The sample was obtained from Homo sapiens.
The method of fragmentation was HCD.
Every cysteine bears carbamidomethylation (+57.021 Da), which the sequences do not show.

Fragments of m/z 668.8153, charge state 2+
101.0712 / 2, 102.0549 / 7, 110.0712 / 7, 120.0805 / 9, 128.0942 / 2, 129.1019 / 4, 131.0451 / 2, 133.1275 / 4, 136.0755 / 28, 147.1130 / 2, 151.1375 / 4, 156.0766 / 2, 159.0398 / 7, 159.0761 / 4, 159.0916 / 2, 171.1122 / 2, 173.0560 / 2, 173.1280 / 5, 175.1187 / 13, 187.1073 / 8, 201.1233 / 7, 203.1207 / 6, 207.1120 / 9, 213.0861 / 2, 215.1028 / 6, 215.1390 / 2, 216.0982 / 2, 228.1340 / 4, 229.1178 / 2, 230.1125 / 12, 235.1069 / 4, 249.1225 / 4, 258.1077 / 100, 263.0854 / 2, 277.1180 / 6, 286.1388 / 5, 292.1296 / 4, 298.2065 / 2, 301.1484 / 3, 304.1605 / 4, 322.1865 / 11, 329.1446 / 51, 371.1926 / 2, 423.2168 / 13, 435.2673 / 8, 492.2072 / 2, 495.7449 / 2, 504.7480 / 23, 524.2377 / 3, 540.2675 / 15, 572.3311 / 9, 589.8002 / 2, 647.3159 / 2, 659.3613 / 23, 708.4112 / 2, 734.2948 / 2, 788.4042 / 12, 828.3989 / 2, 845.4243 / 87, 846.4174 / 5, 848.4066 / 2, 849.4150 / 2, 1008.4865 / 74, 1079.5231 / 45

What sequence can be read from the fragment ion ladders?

Precursor m/z 668.8153 at 2+ works out to 1335.616 Da neutral mass.

y series read C-terminus first; origin at water plus a proton (19.018):
y1 175.1187: +156.1009 = R
y2 322.1865: +147.0678 = F
y3 435.2673: +113.0808 = L/I
y4 572.3311: +137.0638 = H
y5 659.3613: +87.0302 = S
y6 788.4042: +129.0429 = E
y7 845.4243: +57.0201 = G
y8 1008.4865: +163.0622 = Y
y9 1079.5231: +71.0366 = A
Delta mass, final y ion to intact peptide (MH+): 257.10 = a gap, perhaps A + W, or C(+57.02) + P, or E + Q

Starting from a proton (1.007), the b series reads from the N-terminus:
b1 159.0398: +158.0325 = D with the terminal +43.01
b2 258.1077: +99.0679 = V
b3 329.1446: +71.0369 = A
b4 492.2072: +163.0626 = Y

Peptide: (carb)-DVAYGESHLFR | calculated mass: 1335.621 Da. The mass differences alone cannot distinguish L from I.

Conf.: almost certain
Fragment annotation: [(258.11, "b2"), (845.42, "y7"), (1008.49, "y8"), (329.14, "b3"), (1079.52, "y9"), (136.08, "imm(Y)"), (659.36, "y5"), (504.75, "y8 2+"), (540.27, "y9 2+"), (175.12, "y1"), (423.22, "y7 2+"), (788.40, "y6"), (230.11, "a2"), (322.19, "y2"), (572.33, "y4"), (120.08, "imm(F)"), (207.11, "internal AY-CO"), (435.27, "y3"), (159.04, "b1"), (102.05, "imm(E)"), (110.07, "imm(H)"), (235.11, "internal AY"), (292.13, "internal AYG"), (301.15, "a3"), (171.11, "internal VA"), (492.21, "b4"), (828.40, "y7-NH3"), (131.05, "a1"), (495.74, "y8-H2O 2+"), (589.80, "y10 2+")]